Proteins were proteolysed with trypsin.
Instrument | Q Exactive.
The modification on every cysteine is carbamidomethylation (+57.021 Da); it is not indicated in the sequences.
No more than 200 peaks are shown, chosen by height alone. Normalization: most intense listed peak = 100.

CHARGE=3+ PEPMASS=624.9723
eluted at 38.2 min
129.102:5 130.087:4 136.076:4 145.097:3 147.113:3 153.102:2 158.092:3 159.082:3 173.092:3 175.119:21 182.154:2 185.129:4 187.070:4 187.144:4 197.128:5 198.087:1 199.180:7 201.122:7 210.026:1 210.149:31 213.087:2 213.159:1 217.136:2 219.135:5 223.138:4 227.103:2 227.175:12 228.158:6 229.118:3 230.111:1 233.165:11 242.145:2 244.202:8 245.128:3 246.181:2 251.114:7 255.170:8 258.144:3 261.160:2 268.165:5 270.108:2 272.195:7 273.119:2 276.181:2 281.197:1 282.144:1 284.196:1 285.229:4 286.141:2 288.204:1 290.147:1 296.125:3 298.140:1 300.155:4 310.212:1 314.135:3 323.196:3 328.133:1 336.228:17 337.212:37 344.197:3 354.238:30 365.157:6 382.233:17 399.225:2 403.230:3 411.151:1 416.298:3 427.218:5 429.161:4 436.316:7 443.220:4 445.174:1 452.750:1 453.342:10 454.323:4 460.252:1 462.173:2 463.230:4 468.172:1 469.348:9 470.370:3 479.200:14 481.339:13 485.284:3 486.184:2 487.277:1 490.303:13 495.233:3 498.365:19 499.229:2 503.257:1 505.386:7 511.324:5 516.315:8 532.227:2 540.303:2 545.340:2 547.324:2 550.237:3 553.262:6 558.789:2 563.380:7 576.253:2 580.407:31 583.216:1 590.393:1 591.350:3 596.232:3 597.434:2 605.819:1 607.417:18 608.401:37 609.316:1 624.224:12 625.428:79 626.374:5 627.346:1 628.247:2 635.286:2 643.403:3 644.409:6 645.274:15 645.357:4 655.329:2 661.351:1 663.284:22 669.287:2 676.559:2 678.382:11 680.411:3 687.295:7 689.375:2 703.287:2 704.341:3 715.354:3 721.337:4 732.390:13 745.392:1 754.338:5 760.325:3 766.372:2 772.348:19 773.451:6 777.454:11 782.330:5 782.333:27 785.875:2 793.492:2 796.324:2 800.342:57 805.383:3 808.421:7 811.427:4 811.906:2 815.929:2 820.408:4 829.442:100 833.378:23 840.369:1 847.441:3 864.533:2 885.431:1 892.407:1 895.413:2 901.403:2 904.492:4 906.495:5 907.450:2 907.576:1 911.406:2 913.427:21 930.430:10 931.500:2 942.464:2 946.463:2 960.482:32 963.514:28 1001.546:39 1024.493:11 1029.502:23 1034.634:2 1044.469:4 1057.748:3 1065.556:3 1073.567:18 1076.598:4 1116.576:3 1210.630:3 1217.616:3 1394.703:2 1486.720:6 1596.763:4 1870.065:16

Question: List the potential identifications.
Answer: (+42.01)-AHNNPSHLMPSELIDR, probability 0.99

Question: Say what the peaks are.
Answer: 158.092 = y1-NH3, 175.119 = y1, 251.114 = b2, 273.119 = y2-NH3, 290.147 = y2, 296.125 = internal PSE-H2O, 314.135 = internal PSE, 365.157 = b3, 403.230 = y3, 427.218 = internal PSEL, 445.174 = internal MPSE, 462.173 = b4-NH3, 479.200 = b4, 516.315 = y4, 540.303 = internal PSELI, 576.253 = b5, 605.819 = y10^2, 627.346 = y5-H2O, 635.286 = a6, 645.274 = b6-H2O, 645.357 = y5, 655.329 = internal PSELID, 663.284 = b6, 732.390 = y6, 772.348 = a7, 782.333 = b7-H2O, 800.342 = b7, 811.427 = y7-H2O, 811.906 = y14^2, 829.442 = y7, 885.431 = a8, 895.413 = b8-H2O, 913.427 = b8, 942.464 = y8-H2O, 960.482 = y8, 1044.469 = b9, 1073.567 = y9, 1210.630 = y10, 1394.703 = y12
Further peaks fit a co-eluting peptide: ATLGEVSTPFVK [z=2] - 147.113 = y1, 173.092 = b2, 246.181 = y2, 490.303 = y4, 591.350 = y5, 678.382 = y6, 777.454 = y7, 906.495 = y8, 963.514 = y9, 1076.598 = y10